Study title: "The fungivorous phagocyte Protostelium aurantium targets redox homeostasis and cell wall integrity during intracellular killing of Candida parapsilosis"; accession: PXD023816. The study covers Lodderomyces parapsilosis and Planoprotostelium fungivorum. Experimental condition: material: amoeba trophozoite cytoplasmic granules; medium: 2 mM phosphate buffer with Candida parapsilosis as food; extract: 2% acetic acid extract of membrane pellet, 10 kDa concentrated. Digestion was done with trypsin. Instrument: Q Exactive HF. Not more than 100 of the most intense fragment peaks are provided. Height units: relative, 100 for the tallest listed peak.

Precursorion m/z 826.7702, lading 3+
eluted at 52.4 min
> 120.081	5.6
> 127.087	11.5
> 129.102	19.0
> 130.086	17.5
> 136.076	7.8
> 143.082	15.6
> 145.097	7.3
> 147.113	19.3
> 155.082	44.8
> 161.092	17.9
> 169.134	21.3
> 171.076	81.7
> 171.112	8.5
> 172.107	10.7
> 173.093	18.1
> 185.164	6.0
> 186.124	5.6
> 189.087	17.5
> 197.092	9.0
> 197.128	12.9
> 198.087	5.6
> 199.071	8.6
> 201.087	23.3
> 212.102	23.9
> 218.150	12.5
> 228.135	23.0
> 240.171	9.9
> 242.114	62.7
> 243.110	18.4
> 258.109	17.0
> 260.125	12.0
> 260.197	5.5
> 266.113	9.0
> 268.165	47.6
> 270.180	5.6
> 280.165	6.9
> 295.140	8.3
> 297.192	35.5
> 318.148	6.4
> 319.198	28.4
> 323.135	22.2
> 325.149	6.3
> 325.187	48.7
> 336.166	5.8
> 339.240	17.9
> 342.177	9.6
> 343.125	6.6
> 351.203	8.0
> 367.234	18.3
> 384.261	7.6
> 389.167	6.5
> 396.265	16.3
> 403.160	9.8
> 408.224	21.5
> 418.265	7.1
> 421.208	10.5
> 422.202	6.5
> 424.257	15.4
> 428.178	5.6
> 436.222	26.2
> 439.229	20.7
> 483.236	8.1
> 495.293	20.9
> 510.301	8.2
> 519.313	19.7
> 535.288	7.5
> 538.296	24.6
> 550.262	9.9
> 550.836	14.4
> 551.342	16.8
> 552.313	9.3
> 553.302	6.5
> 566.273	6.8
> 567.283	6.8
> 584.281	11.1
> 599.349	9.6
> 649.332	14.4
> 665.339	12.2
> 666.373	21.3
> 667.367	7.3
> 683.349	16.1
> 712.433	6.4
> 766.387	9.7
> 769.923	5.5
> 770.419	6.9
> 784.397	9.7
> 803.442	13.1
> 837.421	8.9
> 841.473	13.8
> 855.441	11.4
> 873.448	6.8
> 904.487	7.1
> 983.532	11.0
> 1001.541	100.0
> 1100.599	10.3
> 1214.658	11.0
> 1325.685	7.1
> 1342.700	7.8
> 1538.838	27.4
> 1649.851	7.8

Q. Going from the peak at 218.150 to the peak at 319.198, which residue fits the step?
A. The gap equals 101.048 and corresponds to threonine (T), which has a residue mass of 101.048.

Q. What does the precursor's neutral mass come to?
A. Mass (neutral) 2477.289 Da, computed as (m/z − 1.00728) × 3.

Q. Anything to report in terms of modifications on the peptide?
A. Negative.

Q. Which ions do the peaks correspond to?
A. 147.113 -> y1 +K, 218.150 -> y2 +A, 319.198 -> y3 +T, 418.265 -> y4 +V, 519.313 -> y5 +T, 803.442 -> y7 +HF, 904.487 -> y8 +T, 1001.541 -> y9 +P, 1100.599 -> y10 +V, 1214.658 -> y11 +N, 1342.700 -> y12 +Q, 1538.838 -> y14 +PV, 769.923 -> y14(2+), 189.087 -> b2 +ST, 260.125 -> b3 +A, 389.167 -> b4 +E, 129.102 -> y1-H2O, 130.086 -> y1-NH3, 983.532 -> y9-H2O, 1325.685 -> y12-NH3, 1649.851 -> y15-NH3, 171.076 -> b2-H2O, 242.114 -> b3-H2O, 428.178 -> b5-H2O, 161.092 -> a2, 212.102 -> int. GPG, 258.109 -> int. AEG, 268.165 -> int. PGL, 270.180 -> int. GLV, 325.187 -> int. VQP, 336.166 -> int. PTH, 342.177 -> int. VQN, 367.234 -> int. PGLV, 424.257 -> int. VQPV, 439.229 -> int. PVQN, 483.236 -> int. PTHF, 495.293 -> int. PGLVQ, 538.296 -> int. PVQNV, 584.281 -> int. PTHFT, 683.349 -> int. PTHFTV, 120.081 -> immonium F, 770.419 -> y14(2+) isotope

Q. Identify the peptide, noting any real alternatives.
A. STAEGPGLVQPVQNVPTHFTVTAK, probability 0.99

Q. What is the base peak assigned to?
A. What appears at m/z 1001.541 is y9, namely the last 9 residues (PTHFTVTAK), charge 1+.

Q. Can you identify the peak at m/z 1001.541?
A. The ion y9 accounts for m/z 1001.541: the last 9 residues (PTHFTVTAK), charge 1+.

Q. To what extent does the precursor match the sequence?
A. Since the calculated m/z is 826.7711, the error works out to -1.1 ppm.